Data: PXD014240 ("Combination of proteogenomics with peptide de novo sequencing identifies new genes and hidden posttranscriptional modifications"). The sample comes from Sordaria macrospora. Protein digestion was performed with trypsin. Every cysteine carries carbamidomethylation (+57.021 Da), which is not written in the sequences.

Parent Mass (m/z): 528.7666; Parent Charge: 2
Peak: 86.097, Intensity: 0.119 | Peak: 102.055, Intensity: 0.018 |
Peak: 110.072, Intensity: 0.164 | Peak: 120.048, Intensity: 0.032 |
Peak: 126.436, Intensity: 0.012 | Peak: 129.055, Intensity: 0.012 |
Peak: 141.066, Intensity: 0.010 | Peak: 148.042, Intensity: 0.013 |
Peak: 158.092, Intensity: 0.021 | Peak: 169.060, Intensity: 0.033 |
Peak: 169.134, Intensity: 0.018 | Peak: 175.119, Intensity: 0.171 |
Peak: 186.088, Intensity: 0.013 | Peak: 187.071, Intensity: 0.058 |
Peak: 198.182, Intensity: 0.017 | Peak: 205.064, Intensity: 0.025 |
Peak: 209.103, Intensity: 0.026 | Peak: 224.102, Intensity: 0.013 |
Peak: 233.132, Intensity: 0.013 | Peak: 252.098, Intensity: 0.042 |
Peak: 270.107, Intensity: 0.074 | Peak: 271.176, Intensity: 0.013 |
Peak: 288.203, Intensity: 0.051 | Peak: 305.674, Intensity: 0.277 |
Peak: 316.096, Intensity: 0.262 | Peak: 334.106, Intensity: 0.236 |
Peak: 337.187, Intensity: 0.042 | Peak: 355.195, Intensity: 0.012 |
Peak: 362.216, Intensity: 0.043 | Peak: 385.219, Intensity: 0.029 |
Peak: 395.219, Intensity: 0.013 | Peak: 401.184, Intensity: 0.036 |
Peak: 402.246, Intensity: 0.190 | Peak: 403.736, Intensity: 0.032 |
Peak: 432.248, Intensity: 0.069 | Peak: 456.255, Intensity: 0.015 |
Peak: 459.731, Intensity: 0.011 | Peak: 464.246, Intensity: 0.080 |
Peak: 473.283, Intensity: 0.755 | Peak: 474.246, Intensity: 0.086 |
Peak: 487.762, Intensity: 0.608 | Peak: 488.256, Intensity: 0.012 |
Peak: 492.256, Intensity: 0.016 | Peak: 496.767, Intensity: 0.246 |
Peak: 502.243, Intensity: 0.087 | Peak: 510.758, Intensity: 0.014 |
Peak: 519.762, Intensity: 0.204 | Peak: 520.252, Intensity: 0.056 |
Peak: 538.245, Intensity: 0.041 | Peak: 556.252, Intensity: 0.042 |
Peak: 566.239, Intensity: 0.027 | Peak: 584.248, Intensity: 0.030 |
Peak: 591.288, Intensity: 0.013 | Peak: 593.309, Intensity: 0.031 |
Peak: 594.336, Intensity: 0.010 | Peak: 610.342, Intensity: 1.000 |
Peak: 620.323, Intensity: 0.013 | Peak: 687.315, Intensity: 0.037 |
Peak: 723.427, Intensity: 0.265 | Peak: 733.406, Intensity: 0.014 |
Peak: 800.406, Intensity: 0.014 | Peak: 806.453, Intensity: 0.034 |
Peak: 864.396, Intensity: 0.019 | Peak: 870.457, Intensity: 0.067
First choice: EGM[Oxidation]IHANIR (99%)
Modified residues: oxidation on M3 | Mass error: +0.4 ppm | Explained intensity: 78% | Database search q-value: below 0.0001 | Precursor neutral mass: 1055.519 Da | Stretches of unproven order: none
Fragment ions: 175.119 [y1]; 288.203 [y2]; 402.246 [y3]; 473.283 [y4]; 610.342 [y5]; 305.674 [y5(2+)]; 723.427 [y6]; 362.216 [y6(2+)]; 870.457 [y7]; 464.246 [y8(2+)]; 187.071 [b2]; 334.106 [b3]; 584.248 [b5]; 158.092 [y1-NH3]; 271.176 [y2-NH3]; 385.219 [y3-NH3]; 456.255 [y4-NH3]; 593.309 [y5-NH3]; 432.248 [y8-CH4SO(2+)]; 169.060 [b2-H2O]; 270.107 [b3-CH4SO]; 316.096 [b3-H2O]; 566.239 [b5-H2O]; 591.288 [b6-CH4SO]; 864.396 [b8-H2O]; 102.055 [a1]; 556.252 [a5]; 496.767 [precursor-CH4SO(2+)]; 519.762 [precursor-H2O(2+)]; 520.252 [precursor-NH3(2+)]; 186.088 [int AN]; 205.064 [int GM[Oxidation]]; 209.103 [int HA]; 86.097 [imm L/I]; 110.072 [imm H]